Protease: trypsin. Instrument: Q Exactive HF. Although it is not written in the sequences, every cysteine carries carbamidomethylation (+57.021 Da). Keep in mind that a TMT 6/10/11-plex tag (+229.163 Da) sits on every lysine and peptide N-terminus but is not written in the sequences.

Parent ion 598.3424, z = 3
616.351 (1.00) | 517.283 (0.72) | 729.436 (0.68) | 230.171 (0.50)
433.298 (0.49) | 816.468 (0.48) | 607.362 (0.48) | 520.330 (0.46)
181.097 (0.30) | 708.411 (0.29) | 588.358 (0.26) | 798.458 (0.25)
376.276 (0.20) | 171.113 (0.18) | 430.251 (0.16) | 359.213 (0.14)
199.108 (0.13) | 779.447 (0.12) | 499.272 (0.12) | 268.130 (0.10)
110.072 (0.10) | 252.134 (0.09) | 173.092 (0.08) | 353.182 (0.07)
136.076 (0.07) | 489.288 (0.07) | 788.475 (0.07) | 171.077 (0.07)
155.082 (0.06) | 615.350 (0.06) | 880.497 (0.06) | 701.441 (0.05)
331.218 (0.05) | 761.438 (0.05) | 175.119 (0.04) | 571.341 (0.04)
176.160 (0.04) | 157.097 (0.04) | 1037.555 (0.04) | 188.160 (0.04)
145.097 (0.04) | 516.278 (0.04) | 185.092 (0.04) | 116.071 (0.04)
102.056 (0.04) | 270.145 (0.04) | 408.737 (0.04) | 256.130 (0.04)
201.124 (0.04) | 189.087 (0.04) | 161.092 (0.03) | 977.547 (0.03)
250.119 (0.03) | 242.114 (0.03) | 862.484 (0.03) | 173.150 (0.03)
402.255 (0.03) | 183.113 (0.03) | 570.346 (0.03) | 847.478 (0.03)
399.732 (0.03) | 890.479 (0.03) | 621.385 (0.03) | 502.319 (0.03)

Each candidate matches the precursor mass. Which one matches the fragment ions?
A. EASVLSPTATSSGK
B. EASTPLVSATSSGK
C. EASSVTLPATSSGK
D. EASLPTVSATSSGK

Option A.

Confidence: near certain
Annotation:
| m/z | ion |
|---|---|
| 102.056 | immonium E |
| 145.097 | internal-TA-CO |
| 155.082 | internal-TA-H2O |
| 157.097 | internal-SP-CO |
| 161.092 | internal-TS-CO |
| 171.077 | internal-TS-H2O |
| 171.113 | internal-PT-CO |
| 173.092 | internal-TA |
| 181.097 | internal-PT-H2O |
| 183.113 | internal-LS-H2O |
| 185.092 | internal-SP |
| 189.087 | internal-TS |
| 199.108 | internal-PT |
| 201.124 | internal-LS |
| 230.171 | whole tag |
| 252.134 | internal-PTA-H2O |
| 270.145 | internal-PTA |
| 331.218 | a1 |
| 359.213 | b1 |
| 376.276 | y1 |
| 402.255 | a2 |
| 430.251 | b2 |
| 433.298 | y2 |
| 489.288 | a3 |
| 499.272 | b3-H2O |
| 502.319 | y3-H2O |
| 517.283 | b3 |
| 520.330 | y3 |
| 588.358 | a4 |
| 607.362 | y4 |
| 616.351 | b4 |
| 701.441 | a5 |
| 708.411 | y5 |
| 729.436 | b5 |
| 761.438 | y6-H2O |
| 779.447 | y6 |
| 788.475 | a6 |
| 798.458 | b6-H2O |
| 816.468 | b6 |
| 862.484 | y7-H2O |
| 880.497 | y7 |
| 977.547 | y8 |